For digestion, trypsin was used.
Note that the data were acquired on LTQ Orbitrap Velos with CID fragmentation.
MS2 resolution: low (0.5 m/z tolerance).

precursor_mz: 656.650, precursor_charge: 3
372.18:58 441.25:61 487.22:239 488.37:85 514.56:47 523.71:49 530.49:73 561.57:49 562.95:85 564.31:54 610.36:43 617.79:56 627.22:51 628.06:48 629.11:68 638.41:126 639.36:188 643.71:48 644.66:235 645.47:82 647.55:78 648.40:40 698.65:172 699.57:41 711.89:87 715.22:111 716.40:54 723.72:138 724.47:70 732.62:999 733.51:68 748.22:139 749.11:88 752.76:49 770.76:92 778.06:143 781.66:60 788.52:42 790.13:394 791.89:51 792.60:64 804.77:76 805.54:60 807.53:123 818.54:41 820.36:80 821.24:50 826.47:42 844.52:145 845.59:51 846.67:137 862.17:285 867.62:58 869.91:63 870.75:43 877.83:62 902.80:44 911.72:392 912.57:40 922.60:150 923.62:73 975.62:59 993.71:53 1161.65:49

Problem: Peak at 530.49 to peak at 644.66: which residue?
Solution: They sit 114.17 apart, and that matches asparagine (N) (residue mass 114.04).

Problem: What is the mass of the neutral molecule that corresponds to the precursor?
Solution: In daltons, 1966.928, from (m/z − 1.00728) × 3.

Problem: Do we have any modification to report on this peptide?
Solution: The answer is no.

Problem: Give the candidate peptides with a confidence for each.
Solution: EFLDPIEMADYNGNLVK
Estimated probability: 0.99

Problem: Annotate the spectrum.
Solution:
530.49 y5
644.66 y6 +N
807.53 y7 +Y
922.60 y8 +D
993.71 y9 +A
562.95 y10^2 +M
732.62 y13^2 +PIE
790.13 y14^2 +D
846.67 y15^2 +L
844.52 b7
1161.65 b10 +MAD
748.22 b13^2 +YNG
862.17 b15^2 +NL
911.72 b16^2 +V
487.22 b4-H2O
826.47 b7-H2O
645.47 y6 13C
845.59 b7 13C
923.62 y8 13C

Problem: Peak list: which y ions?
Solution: y5, y6, y7, y8, y9, y10, y13, y14 and y15.

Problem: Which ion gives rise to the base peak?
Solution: The signal at m/z 732.62 corresponds to y13^2, namely the last 13 residues (PIEMADYNGNLVK), charge 2+.

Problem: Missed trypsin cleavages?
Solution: Zero.